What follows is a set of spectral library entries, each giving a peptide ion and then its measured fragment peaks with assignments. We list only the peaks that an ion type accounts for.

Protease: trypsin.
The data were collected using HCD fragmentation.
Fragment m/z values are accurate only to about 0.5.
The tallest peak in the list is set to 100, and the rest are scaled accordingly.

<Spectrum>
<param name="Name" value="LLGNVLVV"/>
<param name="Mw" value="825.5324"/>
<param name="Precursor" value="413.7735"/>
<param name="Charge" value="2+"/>
<mass_to_charge>118.1 199.2 217.2 227.2 284.2 398.3 480.3 497.3</mass_to_charge>
<RelativeIntensity>48 100 27 31 7 19 11 14</RelativeIntensity>
<assignment>"y1" "a2" "y2" "b2" "b3" "b4" "b5-NH3" "b5"</assignment>
</Spectrum>
How sure: near certain, 98%

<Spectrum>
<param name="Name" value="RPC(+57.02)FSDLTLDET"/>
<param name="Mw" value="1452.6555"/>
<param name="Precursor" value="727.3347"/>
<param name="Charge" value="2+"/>
<mass_to_charge>231.1 254.2 561.3 745.5 746.5 763.5 764.4 848.6 876.5 877.5 959.6 977.6 978.5 1090.7 1091.7 1188.7 1205.7 1206.7</mass_to_charge>
<RelativeIntensity>26 8 6 7 12 100 37 3 37 14 31 31 13 13 8 5 29 12</RelativeIntensity>
<assignment>"y2-H2O" "b2" "b4" "b6-H2O" "b6-NH3" "b6" "b6 M+1" "a7" "b7" "b7 M+1" "b8-H2O" "b8" "b8 M+1" "b9" "b9 M+1" "b10-NH3" "b10" "b10 M+1"</assignment>
</Spectrum>
How sure: near certain, 99%

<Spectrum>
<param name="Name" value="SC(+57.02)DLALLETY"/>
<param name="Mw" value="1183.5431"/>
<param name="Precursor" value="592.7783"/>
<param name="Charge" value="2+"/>
<mass_to_charge>136.1 182.1 220.1 248.2 265.2 283.2 363.1 364.1 448.2 458.2 476.2 507.3 529.3 530.2 547.3 548.2 632.4 642.4 643.4 660.4 661.4</mass_to_charge>
<RelativeIntensity>54 100 6 15 17 59 39 6 10 12 13 5 24 9 28 6 6 17 5 18 7</RelativeIntensity>
<assignment>"imm(Y)" "y1" "a2" "b2" "y2-H2O" "y2" "b3" "b3 M+1" "a4" "b4-H2O" "b4" "y4-H2O" "b5-H2O" "b5-H2O M+1" "b5" "b5 M+1" "a6" "b6-H2O" "b6-H2O M+1" "b6" "b6 M+1"</assignment>
</Spectrum>
How sure: near certain, 99%

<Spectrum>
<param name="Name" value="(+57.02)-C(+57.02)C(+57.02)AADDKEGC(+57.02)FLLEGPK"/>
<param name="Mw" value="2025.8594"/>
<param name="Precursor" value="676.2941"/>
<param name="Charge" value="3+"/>
<mass_to_charge>147.2 190.1 244.2 301.3 350.2 378.2 412.3 430.3 431.4 449.2 543.5 544.4 656.5 803.6 804.6 825.5 963.7 964.7 1020.7 1021.7 1131.7 1132.7 1149.7 1150.7</mass_to_charge>
<RelativeIntensity>15 54 55 100 13 16 26 41 12 14 49 15 21 35 19 12 22 12 95 68 11 9 62 44</RelativeIntensity>
<assignment>"y1" "a1" "y2" "y3" "a2" "b2" "y4-H2O" "y4" "y4 M+1" "b3" "y5" "y5 M+1" "y6" "y7" "y7 M+1" "y15^2+" "y8" "y8 M+1" "y9" "y9 M+1" "y10-H2O" "y10-H2O M+1" "y10" "y10 M+1"</assignment>
</Spectrum>
How sure: very likely, 90%